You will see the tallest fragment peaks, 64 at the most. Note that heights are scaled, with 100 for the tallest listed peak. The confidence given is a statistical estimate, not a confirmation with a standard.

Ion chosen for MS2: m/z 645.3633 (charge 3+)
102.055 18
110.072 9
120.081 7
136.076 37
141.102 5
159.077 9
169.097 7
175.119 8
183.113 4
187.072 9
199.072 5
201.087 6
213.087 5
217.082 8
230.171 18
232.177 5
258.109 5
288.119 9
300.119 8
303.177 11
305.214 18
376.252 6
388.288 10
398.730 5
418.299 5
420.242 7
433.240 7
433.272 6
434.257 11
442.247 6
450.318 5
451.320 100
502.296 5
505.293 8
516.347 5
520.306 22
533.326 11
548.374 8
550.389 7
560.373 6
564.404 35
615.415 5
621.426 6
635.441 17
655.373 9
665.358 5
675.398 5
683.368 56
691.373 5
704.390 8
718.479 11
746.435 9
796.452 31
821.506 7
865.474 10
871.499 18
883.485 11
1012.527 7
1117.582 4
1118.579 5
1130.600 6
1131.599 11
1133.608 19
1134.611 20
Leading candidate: [+304.2071]-AGSYLSETGEAIK[+304.2071]
Probability correct: 99%
Other possibilities: n/a
Monoisotopic mass: 1933.0654 Da
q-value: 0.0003
Observed mass: 1933.068 Da
Order taken from the database: G9-E10
Peak identities: y1 = 451.320, b4 = 683.368, imm. Y = 136.076, y2 = 564.404, b5 = 796.452, b3 = 520.306, imm. E = 102.055, whole tag = 305.214, y3 = 635.441, b6 = 883.485, b6-H2O = 865.474, internal ETG = 288.119, a4 = 655.373, internal TG = 159.077, internal GE = 187.072, internal SE = 217.082, y5 = 821.506, b7 = 1012.527, b2 = 433.272, b1 = 376.252, internal EA = 201.087, b4-H2O = 665.358, internal SE-H2O = 199.072, b3-H2O = 502.296, internal GEA = 258.109

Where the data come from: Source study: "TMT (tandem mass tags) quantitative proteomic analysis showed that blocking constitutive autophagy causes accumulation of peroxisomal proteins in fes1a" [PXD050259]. Source organism: Arabidopsis thaliana. Nine-day-old seedlings were lysed in SDT buffer, digested with trypsin by FASP, and 100 µg peptides per sample were TMT-labelled. The pooled peptides were fractionated and analysed by LC-MS/MS on a Q Exactive HF. Sample details: material: seedlings; medium: MS solid medium. Protein digestion was performed with trypsin. Recorded with HCD fragmentation (instrument: Q Exactive HF).